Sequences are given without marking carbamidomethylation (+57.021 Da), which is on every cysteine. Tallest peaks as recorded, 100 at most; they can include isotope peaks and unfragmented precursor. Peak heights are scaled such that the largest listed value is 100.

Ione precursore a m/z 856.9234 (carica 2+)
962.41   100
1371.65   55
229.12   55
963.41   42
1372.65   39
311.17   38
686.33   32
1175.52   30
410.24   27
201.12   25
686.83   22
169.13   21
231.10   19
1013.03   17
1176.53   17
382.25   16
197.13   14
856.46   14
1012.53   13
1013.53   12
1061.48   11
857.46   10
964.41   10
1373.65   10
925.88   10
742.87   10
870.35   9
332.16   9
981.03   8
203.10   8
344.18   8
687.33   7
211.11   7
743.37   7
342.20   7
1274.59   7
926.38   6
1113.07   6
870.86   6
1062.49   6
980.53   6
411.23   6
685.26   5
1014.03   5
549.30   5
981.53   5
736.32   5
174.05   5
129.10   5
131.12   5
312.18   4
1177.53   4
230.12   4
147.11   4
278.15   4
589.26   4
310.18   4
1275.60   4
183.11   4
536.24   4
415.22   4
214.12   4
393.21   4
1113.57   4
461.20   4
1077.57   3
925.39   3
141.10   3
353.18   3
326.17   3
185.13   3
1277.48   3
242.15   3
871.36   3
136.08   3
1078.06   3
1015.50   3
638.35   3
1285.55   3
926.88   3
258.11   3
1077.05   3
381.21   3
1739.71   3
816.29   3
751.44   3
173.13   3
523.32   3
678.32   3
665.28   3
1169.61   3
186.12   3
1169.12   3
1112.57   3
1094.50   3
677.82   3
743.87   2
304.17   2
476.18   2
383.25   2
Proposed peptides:
* EVIPVNVPEAQ(deam)EEMK [99%]
Modifications: deamidation on Q11
Chemical formula: C74H121N17O27S
Precursor error: -0.9 ppm
Cleavages seen: 11 of 14
Source protein: Bifunctional glutamate/proline--tRNA ligase (EPRS1, P07814)
Location: 514-528
Species: Homo sapiens
Precursor neutral mass: 1711.832 Da
Order not fixed by the main ion series: E1-V2, P8-E9
Peak identities: 129.10 [y1-H2O]; 147.11 [y1]; 169.13 [PV-CO internal]; 186.12 [VN-CO internal]; 197.13 [PV internal]; 201.12 [a2]; 211.11 [b2-H2O]; 214.12 [VN internal]; 229.12 [b2]; 230.12 [b2 M+1]; 278.15 [y2]; 311.17 [PVN internal]; 312.18 [PVN internal M+1]; 326.17 [VPE internal]; 342.20 [b3]; 410.24 [PVNV internal]; 536.24 [y4]; 665.28 [y5]; 677.82 [y12-NH3++]; 678.32 [y12-NH3++ M+1]; 685.26 [PEAQ(deam)EE internal]; 686.33 [y12++]; 686.83 [y12++ M+1]; 687.33 [y12++ M+2]; 736.32 [y6]; 742.87 [y13++]; 743.37 [y13++ M+1]; 743.87 [y13++ M+2]; 751.44 [b7]; 962.41 [y8]; 963.41 [y8 M+1]; 964.41 [y8 M+2]; 1061.48 [y9]; 1062.49 [y9 M+1]; 1175.52 [y10]; 1176.53 [y10 M+1]; 1177.53 [y10 M+2]; 1274.59 [y11]; 1275.60 [y11 M+1]; 1371.65 [y12]; 1372.65 [y12 M+1]; 1373.65 [y12 M+2]

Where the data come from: Species: Homo sapiens. Digestion of the proteins employed trypsin. Fragmentation technique: HCD.